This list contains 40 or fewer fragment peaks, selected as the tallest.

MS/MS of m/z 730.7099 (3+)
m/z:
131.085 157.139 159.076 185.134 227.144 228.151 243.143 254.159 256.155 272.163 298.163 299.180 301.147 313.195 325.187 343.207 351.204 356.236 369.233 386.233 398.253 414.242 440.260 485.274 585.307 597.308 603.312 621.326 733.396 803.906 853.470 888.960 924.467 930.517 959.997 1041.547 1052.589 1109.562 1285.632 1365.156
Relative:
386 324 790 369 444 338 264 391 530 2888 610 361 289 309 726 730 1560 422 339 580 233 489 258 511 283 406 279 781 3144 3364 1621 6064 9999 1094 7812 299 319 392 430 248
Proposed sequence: unassigned

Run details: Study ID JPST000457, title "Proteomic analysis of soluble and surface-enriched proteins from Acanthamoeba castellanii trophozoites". The sample: organism: Acanthamoeba castellanii; material: trophozoite cells; method: SDS-PAGE gel bands, nanoESI LC-MS/MS. Enzymatic digestion was performed using trypsin.